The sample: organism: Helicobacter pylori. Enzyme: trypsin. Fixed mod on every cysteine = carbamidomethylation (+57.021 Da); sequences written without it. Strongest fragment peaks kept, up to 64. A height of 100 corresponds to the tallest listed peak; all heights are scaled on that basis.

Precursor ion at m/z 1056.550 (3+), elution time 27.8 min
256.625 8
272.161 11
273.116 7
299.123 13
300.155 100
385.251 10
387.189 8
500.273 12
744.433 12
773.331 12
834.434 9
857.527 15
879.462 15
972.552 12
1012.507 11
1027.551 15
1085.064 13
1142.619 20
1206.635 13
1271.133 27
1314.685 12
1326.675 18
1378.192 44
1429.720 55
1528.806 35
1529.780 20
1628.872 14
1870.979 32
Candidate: ADILSQEEIDALLEVVDENVDIQNVQKK (90%)
Chemical formula: C136H227N35O51 | Matched intensity: 60% | Backbone bonds with an ion: 11 of 27 | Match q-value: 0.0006 | Neutral mass: 3166.628 Da | Order taken from the database: A1-I3, Q6-I9, A11-V15, E18-V20, Q23-K28
Labelled peaks: 272.16 is a3+; 300.16 is b3+; 385.25 is y3-H2O+; 500.27 is b5+; 744.43 is y6+; 857.53 is y7+; 972.55 is y8+; 1027.55 is y18++; 1085.06 is y19++; 1314.69 is y11+; 1378.19 is y24++; 1429.72 is y12+; 1528.81 is y13+